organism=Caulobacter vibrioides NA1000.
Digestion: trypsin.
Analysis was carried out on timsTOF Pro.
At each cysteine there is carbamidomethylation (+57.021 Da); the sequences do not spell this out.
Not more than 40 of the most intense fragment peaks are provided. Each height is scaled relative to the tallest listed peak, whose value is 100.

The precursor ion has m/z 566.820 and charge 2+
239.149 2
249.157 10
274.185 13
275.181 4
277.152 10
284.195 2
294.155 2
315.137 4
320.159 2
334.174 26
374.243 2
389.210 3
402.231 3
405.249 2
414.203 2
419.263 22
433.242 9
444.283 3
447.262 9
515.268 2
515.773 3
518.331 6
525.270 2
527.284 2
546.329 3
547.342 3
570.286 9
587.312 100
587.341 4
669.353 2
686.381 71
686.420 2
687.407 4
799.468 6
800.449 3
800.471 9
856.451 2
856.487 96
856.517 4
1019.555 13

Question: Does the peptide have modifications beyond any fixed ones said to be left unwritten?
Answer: No modification to report.

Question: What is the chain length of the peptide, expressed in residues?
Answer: 10 residues.

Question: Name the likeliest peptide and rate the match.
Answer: LYGIVPTDVR
Confidence in the match: firm

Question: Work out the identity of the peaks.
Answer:
y2 +VR	274.185
y3 +D	389.210
y5 +PT	587.312
y6 +V	686.381
y7 +I	799.468
y8 +G	856.487
y9 +Y	1019.555
b2 +LY	277.152
b3 +G	334.174
b4 +I	447.262
b5 +V	546.329
y5-NH3	570.286
y6-NH3	669.353
a2	249.157
a4	419.263
a5	518.331
internal YGIV	433.242

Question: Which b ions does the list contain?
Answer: b2, b3, b4 and b5.

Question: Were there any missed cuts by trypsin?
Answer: No missed cleavages.